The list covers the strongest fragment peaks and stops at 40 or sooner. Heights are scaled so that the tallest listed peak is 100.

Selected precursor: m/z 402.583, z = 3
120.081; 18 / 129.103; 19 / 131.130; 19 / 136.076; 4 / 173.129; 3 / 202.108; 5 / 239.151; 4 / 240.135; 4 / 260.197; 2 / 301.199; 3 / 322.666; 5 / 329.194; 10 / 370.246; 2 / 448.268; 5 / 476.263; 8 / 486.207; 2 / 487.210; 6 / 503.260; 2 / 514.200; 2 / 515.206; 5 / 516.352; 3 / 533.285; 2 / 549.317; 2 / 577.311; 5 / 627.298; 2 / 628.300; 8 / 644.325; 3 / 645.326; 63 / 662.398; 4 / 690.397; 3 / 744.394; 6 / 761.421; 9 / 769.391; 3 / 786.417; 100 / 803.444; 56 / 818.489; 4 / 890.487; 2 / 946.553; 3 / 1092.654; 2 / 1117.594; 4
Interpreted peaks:
* 260.197 = y2 +KL
* 516.352 = y4 +KQ
* 329.194 = b3 +RTA
* 476.263 = b4 +F
* 577.311 = b5 +T
* 690.397 = b6 +L
* 818.489 = b7 +K
* 946.553 = b8 +Q
* 370.246 = y3-H2O
* 301.199 = a3
* 448.268 = a4
* 549.317 = a5
* 662.398 = a6
* 120.081 = immonium F
Match: RTAFTLKQKL
Estimated confidence: 90%
Cleavages seen: 6 of 9
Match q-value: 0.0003
Residues the ladder does not order: R1-A3, K9-L10

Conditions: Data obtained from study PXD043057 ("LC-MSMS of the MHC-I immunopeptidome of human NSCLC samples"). Derived from Homo sapiens. Sample details: material: lung tumor tissue; clinical group: non-small cell lung carcinoma; extract: MHC class I immunoprecipitation (W6/32), eluted peptides. Was there a digestion step? No, the peptides were measured without protease treatment. MS instrument: orbitrap.